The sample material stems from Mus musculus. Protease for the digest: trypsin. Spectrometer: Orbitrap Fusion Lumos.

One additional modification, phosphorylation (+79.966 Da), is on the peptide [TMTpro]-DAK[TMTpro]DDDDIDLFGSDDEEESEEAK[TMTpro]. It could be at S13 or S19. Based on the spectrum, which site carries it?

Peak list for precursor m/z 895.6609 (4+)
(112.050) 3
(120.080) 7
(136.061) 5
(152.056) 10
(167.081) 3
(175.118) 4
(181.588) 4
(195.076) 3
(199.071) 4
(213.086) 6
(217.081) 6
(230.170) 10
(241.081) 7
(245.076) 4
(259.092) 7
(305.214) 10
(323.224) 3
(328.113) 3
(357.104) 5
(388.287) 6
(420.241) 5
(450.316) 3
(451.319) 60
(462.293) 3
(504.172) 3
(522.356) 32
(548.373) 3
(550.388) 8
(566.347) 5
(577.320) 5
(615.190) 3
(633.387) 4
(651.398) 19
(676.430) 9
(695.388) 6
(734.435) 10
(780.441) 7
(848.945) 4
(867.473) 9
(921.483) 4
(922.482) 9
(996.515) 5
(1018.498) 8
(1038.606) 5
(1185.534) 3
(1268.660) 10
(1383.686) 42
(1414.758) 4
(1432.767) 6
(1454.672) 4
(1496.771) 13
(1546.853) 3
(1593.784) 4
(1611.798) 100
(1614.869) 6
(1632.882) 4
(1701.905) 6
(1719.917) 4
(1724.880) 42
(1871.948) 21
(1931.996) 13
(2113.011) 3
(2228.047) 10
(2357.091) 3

S13 is the modified position, so the peptide reads [TMTpro]-DAK[TMTpro]DDDDIDLFGS[Phospho]DDEEESEEAK[TMTpro]. Supporting ion data: y5 at 867.473 and y6 at 996.515. Fit: S13, not S19.

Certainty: 0.99
Labelled peaks: 1611.798 (b9) | 451.319 (y1) | 1724.880 (b10) | 1383.686 (b7) | 522.356 (y2) | 1871.948 (b11) | 651.398 (y3) | 1496.771 (b8) | 1268.660 (b6) | 2228.047 (b15-H3PO4) | 305.214 (tag ion) | 867.473 (y5) | 780.441 (y4) | 259.092 (internal EE) | 241.081 (internal EE-H2O) | 120.080 (imm. F) | 217.081 (internal ES) | 577.320 (b5 2+) | 420.241 (b1) | 1038.606 (b4) | 996.515 (y6) | 199.071 (internal ES-H2O) | 1593.784 (b9-H2O) | 245.076 (internal DE) | 633.387 (y3-H2O) | 2113.011 (b14-H3PO4) | 2357.091 (b16-H3PO4) | 462.293 (b3 2+)